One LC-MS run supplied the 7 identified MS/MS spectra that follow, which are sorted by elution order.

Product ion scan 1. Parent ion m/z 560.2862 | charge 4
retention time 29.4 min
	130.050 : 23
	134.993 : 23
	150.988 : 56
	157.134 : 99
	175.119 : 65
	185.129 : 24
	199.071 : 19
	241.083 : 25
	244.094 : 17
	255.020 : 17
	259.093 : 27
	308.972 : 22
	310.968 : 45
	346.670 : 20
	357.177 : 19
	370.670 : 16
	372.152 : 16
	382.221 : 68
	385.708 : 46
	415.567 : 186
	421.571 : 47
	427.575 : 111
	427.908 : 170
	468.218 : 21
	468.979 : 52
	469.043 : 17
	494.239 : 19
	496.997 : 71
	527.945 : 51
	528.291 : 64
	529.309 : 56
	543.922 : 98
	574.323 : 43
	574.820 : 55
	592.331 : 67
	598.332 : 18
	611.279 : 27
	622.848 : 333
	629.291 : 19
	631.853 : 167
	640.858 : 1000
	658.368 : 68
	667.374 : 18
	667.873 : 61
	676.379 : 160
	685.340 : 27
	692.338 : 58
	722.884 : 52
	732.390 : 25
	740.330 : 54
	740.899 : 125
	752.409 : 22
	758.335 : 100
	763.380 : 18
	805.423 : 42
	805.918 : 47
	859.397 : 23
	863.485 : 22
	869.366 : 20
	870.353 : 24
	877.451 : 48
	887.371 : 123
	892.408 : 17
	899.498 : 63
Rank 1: LAGDQGSEEAPQRPPASSATLR, 0.90
Precursor mass error: +5.4 ppm
Intensity explained: 64%
Peak identities:
175.119,y1
899.498,y9
592.331,y11²⁺
640.858,y12²⁺
427.575,y12³⁺
676.379,y13²⁺
740.899,y14²⁺
805.423,y15²⁺
877.451,y17²⁺
685.340,y20³⁺
185.129,b2
357.177,b4
629.291,b7
758.335,b8
887.371,b9
529.309,y5-H2O
631.853,y12-H2O²⁺
667.374,y13-H2O²⁺
667.873,y13-NH3²⁺
732.390,y14-NH3²⁺
611.279,b7-H2O
740.330,b8-H2O
869.366,b9-H2O
870.353,b9-NH3
157.134,a2
241.083,internal-EE-H2O
244.094,internal-DQ
259.093,internal-EE
372.152,internal-AGDQ
382.221,internal-PQR
427.908,y12³⁺+i
805.918,y15²⁺+i

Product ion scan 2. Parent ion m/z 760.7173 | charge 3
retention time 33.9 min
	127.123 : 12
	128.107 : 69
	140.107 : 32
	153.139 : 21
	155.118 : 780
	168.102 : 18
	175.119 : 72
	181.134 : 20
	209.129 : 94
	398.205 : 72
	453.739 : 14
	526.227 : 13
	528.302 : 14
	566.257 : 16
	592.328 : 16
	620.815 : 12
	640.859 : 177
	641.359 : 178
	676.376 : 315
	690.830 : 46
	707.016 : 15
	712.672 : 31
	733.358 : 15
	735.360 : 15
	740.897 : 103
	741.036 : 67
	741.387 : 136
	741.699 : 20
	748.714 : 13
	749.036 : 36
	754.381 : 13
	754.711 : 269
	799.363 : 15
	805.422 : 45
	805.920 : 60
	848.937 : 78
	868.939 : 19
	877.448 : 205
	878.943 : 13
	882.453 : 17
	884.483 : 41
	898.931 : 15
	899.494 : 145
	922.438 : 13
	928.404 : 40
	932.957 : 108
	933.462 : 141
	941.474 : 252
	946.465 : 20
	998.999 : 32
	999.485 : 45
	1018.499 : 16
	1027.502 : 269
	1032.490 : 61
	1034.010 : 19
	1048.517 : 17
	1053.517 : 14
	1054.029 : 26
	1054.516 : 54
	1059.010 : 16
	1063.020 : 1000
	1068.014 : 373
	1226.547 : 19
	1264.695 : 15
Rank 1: [+42.0106]-LAGDQGSEEAPQRPPASSATLR, 0.90
Precursor mass error: +7.0 ppm
Intensity explained: 64%
Peak identities:
175.119,y1
899.494,y9
528.302,y10²⁺
592.328,y11²⁺
640.859,y12²⁺
676.376,y13²⁺
740.897,y14²⁺
805.422,y15²⁺
848.937,y16²⁺
877.448,y17²⁺
941.474,y18²⁺
998.999,y19²⁺
1027.502,y20²⁺
1063.020,y21²⁺
1053.517,b21²⁺
868.939,y17-NH3²⁺
932.957,y18-NH3²⁺
1018.499,y20-H2O²⁺
1054.029,y21-H2O²⁺
1054.516,y21-NH3²⁺
209.129,b2-H2O
566.257,b6-H2O
128.107,a1
754.711,parent-H2O³⁺
641.359,y12²⁺+i
805.920,y15²⁺+i
933.462,y18-NH3²⁺+i

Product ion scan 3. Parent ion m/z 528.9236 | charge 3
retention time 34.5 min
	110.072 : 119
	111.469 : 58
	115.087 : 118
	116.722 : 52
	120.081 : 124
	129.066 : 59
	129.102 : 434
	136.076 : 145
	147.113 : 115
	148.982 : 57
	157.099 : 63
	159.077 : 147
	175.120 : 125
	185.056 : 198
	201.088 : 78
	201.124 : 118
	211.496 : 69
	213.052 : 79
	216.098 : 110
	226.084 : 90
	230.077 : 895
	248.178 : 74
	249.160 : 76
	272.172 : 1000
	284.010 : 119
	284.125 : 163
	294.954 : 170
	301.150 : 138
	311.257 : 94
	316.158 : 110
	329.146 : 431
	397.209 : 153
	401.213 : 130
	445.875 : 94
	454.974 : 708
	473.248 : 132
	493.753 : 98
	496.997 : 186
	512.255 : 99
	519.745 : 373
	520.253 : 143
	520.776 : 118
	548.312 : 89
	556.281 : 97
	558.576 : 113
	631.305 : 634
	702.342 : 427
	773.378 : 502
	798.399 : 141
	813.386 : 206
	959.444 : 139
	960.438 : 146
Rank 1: DNVISPDAAATEEPR, 0.99
Precursor mass error: +3.9 ppm
Intensity explained: 51%
Peak identities:
175.120,y1
272.172,y2
401.213,y3
631.305,y5
316.158,y5²⁺
702.342,y6
773.378,y7
959.444,y9
230.077,b2
329.146,b3
519.745,y10-H2O²⁺
213.052,b2-NH3
301.150,a3
201.124,internal-IS
284.125,internal-PDA

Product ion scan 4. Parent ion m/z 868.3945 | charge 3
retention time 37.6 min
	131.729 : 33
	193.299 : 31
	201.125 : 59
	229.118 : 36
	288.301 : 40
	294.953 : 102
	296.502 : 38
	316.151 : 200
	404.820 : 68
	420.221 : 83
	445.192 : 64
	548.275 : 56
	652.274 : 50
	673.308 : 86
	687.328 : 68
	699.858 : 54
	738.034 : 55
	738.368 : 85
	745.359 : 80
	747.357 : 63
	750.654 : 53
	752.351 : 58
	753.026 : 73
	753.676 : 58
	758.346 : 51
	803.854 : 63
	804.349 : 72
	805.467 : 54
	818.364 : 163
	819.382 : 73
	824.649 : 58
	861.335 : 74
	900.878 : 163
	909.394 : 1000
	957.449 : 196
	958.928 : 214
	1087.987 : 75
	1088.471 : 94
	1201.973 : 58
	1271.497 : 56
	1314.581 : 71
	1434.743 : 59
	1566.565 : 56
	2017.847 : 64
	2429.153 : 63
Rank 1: LSDIEEVPNYENQDGGSAHQGSTR, 0.90
Precursor mass error: +3.3 ppm
Intensity explained: 54%
Peak identities:
420.221,y4
548.275,y5
957.449,y10
1314.581,y13
803.854,y15²⁺
909.394,y17²⁺
958.928,y18²⁺
201.125,b2
316.151,b3
687.328,b6
738.368,y7-H2O
900.878,y17-NH3²⁺
229.118,internal-DI
445.192,internal-SDIE

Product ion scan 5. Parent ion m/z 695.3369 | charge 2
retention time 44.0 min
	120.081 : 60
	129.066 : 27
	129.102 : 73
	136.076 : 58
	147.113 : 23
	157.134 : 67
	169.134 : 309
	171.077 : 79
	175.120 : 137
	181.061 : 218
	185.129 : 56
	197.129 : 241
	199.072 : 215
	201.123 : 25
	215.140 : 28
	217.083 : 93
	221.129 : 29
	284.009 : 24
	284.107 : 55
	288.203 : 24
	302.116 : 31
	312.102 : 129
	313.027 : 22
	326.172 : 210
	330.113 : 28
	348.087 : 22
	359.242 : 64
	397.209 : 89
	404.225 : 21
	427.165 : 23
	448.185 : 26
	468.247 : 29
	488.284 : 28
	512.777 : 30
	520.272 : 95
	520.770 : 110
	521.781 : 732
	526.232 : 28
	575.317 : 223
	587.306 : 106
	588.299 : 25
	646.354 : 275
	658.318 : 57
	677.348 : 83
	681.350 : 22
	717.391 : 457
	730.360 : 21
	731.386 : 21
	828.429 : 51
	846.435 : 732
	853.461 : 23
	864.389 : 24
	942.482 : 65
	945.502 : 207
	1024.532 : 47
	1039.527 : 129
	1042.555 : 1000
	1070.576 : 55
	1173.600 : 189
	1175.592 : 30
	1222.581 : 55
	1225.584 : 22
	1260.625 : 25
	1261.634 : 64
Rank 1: [+42.0106]-SSMPVEAASEALR, 0.99
Precursor mass error: -1.0 ppm
Intensity explained: 75%
Peak identities:
175.120,y1
288.203,y2
359.242,y3
488.284,y4
575.317,y5
646.354,y6
717.391,y7
846.435,y8
945.502,y9
1042.555,y10
521.781,y10²⁺
1173.600,y11
587.306,y11²⁺
1260.625,y12
217.083,b2
828.429,y8-H2O
512.777,y10-H2O²⁺
199.072,b2-H2O
330.113,b3-H2O
427.165,b4-H2O
526.232,b5-H2O
157.134,internal-AL-CO
169.134,internal-PV-CO
185.129,internal-AL
197.129,internal-PV
326.172,internal-PVE
397.209,internal-PVEA
468.247,internal-PVEAA

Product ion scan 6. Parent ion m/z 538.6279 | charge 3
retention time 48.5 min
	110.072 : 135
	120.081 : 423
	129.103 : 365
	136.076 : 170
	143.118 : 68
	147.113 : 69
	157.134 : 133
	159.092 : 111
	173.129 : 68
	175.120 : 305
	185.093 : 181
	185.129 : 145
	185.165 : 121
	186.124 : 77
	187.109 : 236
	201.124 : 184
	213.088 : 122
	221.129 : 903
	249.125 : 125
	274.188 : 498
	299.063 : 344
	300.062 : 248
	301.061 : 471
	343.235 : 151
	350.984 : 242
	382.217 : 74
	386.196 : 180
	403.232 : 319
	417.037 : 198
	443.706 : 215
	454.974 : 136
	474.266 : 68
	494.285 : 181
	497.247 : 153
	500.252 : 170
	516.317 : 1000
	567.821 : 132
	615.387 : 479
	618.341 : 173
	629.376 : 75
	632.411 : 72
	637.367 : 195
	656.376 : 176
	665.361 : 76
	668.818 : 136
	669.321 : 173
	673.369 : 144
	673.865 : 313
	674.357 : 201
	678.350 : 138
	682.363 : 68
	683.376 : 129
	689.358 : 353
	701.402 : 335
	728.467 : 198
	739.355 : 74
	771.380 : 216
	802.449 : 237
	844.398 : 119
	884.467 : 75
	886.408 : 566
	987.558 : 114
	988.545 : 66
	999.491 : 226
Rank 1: DPQRPYELVIEVR, 0.99
Precursor mass error: +2.8 ppm
Intensity explained: 40%
Peak identities:
175.120,y1
274.188,y2
403.232,y3
516.317,y4
615.387,y5
728.467,y6
637.367,y10²⁺
701.402,y11²⁺
213.088,b2
497.247,b4
249.125,b4²⁺
886.408,b7
443.706,b7²⁺
999.491,b8
500.252,b8²⁺
739.355,b6-H2O
185.093,a2
771.380,internal-PQRPYE
136.076,immonium Y

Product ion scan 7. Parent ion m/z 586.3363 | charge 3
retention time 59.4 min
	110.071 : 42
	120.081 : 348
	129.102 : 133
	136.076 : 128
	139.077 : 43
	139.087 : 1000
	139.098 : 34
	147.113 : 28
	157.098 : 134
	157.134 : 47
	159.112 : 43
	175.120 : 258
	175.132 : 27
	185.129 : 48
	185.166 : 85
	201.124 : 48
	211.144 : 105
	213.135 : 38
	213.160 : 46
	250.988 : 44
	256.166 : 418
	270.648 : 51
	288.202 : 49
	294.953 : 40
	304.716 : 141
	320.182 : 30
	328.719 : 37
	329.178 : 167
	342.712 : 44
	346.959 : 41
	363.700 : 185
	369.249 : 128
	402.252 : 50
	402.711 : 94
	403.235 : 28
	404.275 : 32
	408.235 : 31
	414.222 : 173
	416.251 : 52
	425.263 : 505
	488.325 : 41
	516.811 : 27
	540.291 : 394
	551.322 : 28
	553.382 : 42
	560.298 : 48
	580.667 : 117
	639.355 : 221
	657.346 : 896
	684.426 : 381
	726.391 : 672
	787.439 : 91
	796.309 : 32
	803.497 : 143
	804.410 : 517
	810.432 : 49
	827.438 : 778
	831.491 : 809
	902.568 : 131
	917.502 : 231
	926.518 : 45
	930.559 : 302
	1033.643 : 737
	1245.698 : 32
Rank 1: ALLRVMFVTSVDHLR, 0.99
Precursor mass error: +3.0 ppm
Intensity explained: 51%
Peak identities:
175.120,y1
288.202,y2
425.263,y3
213.135,y3²⁺
540.291,y4
270.648,y4²⁺
639.355,y5
320.182,y5²⁺
726.391,y6
363.700,y6²⁺
827.438,y7
414.222,y7²⁺
926.518,y8
185.129,b2
553.382,b5
684.426,b6
342.712,b6²⁺
831.491,b7
416.251,b7²⁺
930.559,b8
408.235,y3-NH3
157.134,a2
803.497,a7
902.568,a8
580.667,parent-NH3³⁺
201.124,internal-VT
110.071,immonium H
120.081,immonium F

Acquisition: Derived from Homo sapiens. The peptides come from proteins digested with trypsin. The method of fragmentation was HCD.